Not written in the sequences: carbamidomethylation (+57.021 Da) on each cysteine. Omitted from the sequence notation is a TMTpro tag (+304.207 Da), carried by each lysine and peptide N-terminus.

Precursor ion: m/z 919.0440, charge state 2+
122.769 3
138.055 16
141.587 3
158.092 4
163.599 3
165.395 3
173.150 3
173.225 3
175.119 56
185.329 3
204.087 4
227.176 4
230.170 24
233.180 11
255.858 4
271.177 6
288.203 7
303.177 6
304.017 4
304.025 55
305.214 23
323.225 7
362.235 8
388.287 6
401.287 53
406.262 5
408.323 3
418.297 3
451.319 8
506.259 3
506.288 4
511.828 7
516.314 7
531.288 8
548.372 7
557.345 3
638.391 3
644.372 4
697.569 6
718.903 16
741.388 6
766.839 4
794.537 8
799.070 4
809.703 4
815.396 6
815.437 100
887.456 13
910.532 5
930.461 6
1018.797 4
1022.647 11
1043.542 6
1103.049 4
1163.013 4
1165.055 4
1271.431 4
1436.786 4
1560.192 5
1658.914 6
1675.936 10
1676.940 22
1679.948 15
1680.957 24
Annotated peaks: 815.44 y7; 175.12 y1; 401.29 y3; 305.21 whole tag; 718.90 b8^2; 1022.65 b4; 362.24 b1; 794.54 b2; 288.20 y2; 516.31 y4; 271.18 y2-NH3; 1043.54 y9; 741.39 y6-NH3; 930.46 y8; 910.53 p-NH3^2; 227.18 int LI; 158.09 y1-NH3; 644.37 y5; 1436.79 b8
Proposed peptide: GKLDGNQDLIR
Match probability: 0.99
Not ruled out: none found
Modifications: only the fixed ones | Molecular formula: C67[13C]14H139N19[15N]4O24 | Calculated monoisotopic mass: 1836.0714 Da | Precursor error: +1.1 ppm | Explained intensity: 49% | Bonds covered: 9 of 10 | Measured neutral mass: 1836.073 Da

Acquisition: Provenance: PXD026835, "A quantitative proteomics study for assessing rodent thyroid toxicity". The origin of the sample is Rattus norvegicus. Sample details: strain: Wistar (RjHan:WI), male; material: liver; fraction: 2. Protease used: trypsin. The instrument was Q Exactive HF, and the fragmentation method was HCD.